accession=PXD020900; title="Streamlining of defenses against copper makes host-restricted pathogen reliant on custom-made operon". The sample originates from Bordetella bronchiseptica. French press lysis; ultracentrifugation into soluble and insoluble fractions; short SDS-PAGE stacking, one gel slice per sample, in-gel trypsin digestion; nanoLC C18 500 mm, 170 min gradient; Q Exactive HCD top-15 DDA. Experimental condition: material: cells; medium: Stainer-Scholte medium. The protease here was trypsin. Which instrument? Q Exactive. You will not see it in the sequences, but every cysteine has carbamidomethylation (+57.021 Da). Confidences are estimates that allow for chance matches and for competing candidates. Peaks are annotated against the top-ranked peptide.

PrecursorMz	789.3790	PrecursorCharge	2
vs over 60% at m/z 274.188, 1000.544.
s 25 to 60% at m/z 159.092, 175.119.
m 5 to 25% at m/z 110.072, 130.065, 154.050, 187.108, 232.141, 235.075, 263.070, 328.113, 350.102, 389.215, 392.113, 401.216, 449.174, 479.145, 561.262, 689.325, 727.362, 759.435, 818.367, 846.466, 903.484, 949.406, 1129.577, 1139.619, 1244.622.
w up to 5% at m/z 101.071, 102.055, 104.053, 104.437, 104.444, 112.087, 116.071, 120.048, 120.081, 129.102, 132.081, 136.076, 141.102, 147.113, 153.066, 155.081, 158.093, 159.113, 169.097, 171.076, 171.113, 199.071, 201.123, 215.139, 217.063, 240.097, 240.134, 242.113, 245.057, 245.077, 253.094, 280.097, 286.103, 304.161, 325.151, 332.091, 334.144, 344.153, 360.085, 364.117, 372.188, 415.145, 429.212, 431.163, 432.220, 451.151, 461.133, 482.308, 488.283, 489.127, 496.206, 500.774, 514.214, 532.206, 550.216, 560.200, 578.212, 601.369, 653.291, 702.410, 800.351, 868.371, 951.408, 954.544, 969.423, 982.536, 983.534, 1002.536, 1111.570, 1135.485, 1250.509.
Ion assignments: 102.055 = imm. E | 104.053 = imm. M | 112.087 = imm. R-NH3 | 155.081 = PG internal | 158.093 = y1-NH3 | 159.113 = a2 | 169.097 = b2-H2O | 175.119 = y1 | 187.108 = b2 | 215.139 = TL internal | 217.063 = SM(ox)-H2O internal | 235.075 = SM(ox) internal | 242.113 = PGS internal | 245.077 = DE internal | 263.070 = M(ox)D internal | 274.188 = y2 | 332.091 = SM(ox)D-H2O internal | 334.144 = b3 | 350.102 = SM(ox)D internal | 372.188 = y3-NH3 | 389.215 = y3 | 392.113 = M(ox)DE internal | 431.163 = b4-H2O | 449.174 = b4 | 479.145 = SM(ox)DE internal | 488.283 = y4 | 500.774 = y10++ | 514.214 = b5-CH4SO | 550.216 = a5 | 560.200 = b5-H2O | 578.212 = b5 | 601.369 = y5 | 702.410 = y6 | 759.435 = y7 | 846.466 = y8 | 903.484 = y9 | 982.536 = y10-H2O | 983.534 = y10-H2O M+1 | 1000.544 = y10 | 1111.570 = y11-H2O | 1129.577 = y11 | 1244.622 = y12
Hits:
1) VSM(ox)DEPGSGTLVDVR 99%
Modified residues: oxidation on M3
Monoisotopic mass: 1576.7403 Da
Matched intensity: 60%
Bond coverage: 13 of 14
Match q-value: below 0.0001
Taxon: Bordetella bronchiseptica
Precursor neutral mass: 1576.743 Da
Residues the ladder does not order: V1-S2